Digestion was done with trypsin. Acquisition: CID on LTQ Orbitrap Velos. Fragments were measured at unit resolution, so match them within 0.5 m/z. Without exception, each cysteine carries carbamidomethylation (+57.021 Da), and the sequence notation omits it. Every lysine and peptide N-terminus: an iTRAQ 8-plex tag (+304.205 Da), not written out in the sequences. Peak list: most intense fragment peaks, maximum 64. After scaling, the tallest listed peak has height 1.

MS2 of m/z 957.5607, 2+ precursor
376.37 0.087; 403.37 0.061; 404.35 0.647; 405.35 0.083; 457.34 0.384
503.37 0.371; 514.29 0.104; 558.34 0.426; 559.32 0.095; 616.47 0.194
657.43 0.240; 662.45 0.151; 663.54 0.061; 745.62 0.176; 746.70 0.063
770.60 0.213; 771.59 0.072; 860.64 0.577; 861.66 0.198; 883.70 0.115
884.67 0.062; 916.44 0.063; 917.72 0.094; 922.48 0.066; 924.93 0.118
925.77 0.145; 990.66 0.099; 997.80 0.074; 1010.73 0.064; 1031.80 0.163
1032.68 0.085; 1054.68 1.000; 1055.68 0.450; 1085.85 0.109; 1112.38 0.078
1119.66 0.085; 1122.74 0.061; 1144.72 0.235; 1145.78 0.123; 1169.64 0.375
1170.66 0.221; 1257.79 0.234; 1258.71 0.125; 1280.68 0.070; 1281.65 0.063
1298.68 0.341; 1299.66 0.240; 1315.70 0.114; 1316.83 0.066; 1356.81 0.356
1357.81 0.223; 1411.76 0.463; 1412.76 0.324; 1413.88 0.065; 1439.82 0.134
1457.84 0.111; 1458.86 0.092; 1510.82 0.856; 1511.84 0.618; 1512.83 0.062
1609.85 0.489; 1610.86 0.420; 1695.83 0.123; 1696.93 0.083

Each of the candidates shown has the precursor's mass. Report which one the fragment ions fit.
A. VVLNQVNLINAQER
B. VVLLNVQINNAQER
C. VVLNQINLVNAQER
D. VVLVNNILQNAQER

Candidate D: VVLVNNILQNAQER.

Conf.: fairly high, 90%
Identified fragments:
376.37 → a1
404.35 → b1
405.35 → b1 M+1
503.37 → b2 or y4
616.47 → b3
745.62 → y6
746.70 → y6 M+1
925.77 → b6-H2O
1169.64 → b8
1170.66 → b8 M+1
1298.68 → y11
1299.66 → y11 M+1
1411.76 → y12
1412.76 → y12 M+1
1510.82 → y13
1511.84 → y13 M+1